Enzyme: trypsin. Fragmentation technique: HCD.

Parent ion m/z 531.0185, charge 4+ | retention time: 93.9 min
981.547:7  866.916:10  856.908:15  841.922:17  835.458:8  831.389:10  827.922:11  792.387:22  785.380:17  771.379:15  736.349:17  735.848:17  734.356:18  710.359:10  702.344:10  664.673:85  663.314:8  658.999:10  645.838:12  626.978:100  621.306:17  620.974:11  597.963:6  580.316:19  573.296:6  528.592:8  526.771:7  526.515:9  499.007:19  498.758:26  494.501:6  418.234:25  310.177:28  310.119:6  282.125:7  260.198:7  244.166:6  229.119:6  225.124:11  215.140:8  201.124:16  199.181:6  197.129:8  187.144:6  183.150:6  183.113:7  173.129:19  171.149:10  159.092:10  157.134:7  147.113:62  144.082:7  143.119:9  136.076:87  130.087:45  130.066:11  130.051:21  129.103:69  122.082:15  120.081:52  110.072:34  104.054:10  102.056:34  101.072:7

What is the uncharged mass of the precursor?
2120.045 Da, i.e. (m/z − 1.00728) × 4.

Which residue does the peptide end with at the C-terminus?
Residue: lysine (K).

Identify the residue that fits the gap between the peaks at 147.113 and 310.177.
Taking the difference yields 163.064, in agreement with tyrosine (Y), residue mass 163.063.

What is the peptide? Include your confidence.
1. [Acetyl]-SLSRSEEMHRLTENVYK - 0.99

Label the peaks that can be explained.
102.06 [a1], 104.05 [imm. M], 110.07 [imm. H], 129.10 [y1-H2O], 130.05 [b1], 130.09 [y1-NH3], 136.08 [imm. Y], 147.11 [y1], 173.13 [int(LS-CO)], 183.11 [int(LS-H2O)], 201.12 [int(LS)], 215.14 [a2], 225.12 [b2-H2O], 310.18 [y2], 498.76 [y16 4+], 499.01 [y16 4+ isotope], 526.52 [precursor-H2O 4+], 526.77 [precursor-H2O 4+ isotope], 573.30 [b5], 580.32 [y9 2+], 597.96 [y14 3+], 626.98 [y15 3+], 645.84 [y10 2+], 664.67 [y16 3+], 702.34 [b6], 710.36 [y11 2+], 736.35 [y6-NH3], 831.39 [b7], 856.91 [b14 2+]